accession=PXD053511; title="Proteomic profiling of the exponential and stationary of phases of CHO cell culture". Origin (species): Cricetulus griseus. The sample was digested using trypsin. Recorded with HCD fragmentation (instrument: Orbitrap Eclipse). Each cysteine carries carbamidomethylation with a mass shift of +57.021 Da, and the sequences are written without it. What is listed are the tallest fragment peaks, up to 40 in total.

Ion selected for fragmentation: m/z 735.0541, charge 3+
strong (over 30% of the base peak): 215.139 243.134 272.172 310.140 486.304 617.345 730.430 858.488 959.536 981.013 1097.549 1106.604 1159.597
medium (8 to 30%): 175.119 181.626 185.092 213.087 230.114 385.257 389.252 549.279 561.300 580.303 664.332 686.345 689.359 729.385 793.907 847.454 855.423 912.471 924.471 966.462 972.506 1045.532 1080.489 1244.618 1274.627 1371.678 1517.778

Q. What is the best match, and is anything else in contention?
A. LEIDKSPEGQFTQLMTLPR
Estimated probability: 99%

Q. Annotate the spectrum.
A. y1 (175.119), y2 (272.172), y3 (385.257), y4 (486.304), y5 (617.345), y6 (730.430), y7 (858.488), y8 (959.536), y9 (1106.604), y13 (1517.778), y16^2 (924.471), y17^2 (981.013), y18^2 (1045.532), b2 (243.134), b8 (912.471), b10 (1097.549), b10^2 (549.279), b11 (1244.618), b14^2 (793.907), y17-NH3^2 (972.506), b12-H2O^2 (664.332), a2 (215.139), prec-NH3^3 (729.385), int. SP (185.092), int. TQ (230.114)

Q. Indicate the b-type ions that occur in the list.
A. b2, b8, b10, b11 and b14.

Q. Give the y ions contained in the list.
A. y1, y2, y3, y4, y5, y6, y7, y8, y9, y13, y16, y17 and y18.